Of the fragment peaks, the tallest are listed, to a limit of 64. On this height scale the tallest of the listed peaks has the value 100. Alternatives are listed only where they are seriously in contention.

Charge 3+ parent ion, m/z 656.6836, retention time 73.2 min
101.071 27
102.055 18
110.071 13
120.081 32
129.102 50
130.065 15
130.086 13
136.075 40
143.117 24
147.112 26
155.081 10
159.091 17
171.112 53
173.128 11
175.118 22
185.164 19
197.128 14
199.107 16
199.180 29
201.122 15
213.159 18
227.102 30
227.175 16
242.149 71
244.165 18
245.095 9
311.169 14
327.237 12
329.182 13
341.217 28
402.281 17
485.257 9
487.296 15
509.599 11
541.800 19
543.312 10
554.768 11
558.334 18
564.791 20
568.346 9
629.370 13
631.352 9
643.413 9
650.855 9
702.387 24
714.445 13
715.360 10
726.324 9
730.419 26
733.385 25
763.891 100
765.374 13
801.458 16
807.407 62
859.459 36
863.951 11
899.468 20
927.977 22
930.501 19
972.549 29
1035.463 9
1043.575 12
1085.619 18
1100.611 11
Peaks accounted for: [(147.11, "y1 +K"), (402.28, "y3 +VR"), (631.35, "y5 +ND"), (702.39, "y6 +A"), (801.46, "y7 +V"), (930.50, "y8 +E"), (1043.58, "y9 +L"), (715.36, "y12++ +EEQ"), (763.89, "y13++ +P"), (807.41, "y14++ +S"), (863.95, "y15++ +L"), (899.47, "y16++ +A"), (927.98, "y17++ +G"), (171.11, "b2 +LG"), (242.15, "b3 +A"), (129.10, "y1-H2O"), (130.09, "y1-NH3"), (143.12, "a2"), (329.18, "internal-GALS"), (726.32, "internal-PEEQLE"), (101.07, "imm. Q"), (102.06, "imm. E")]
Best match: LGALSPEEQLEVANDVRK
Reliability: very strong, 99%
Other possibilities: none
Theoretical neutral mass: 1967.0324 Da
Mass error: -1.7 ppm
Backbone bonds with an ion: 13 of 17
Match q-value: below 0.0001
Neutral mass: 1967.029 Da
Order not shown by the fragments: E7-Q9, N14-D15, V16-R17
Probable co-eluting peptide: VLQLETAAGAAIR [z=2] - y1 175.12, b2 213.16, b3 341.22, y5 487.30, y6 558.33, y7 629.37, y8 730.42, y9 859.46, y10 972.55

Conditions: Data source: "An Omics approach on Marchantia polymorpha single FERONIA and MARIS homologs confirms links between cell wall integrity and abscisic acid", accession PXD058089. The specimen is from Marchantia polymorpha. Protease used: trypsin. How were the spectra acquired? On Q Exactive Plus, using HCD.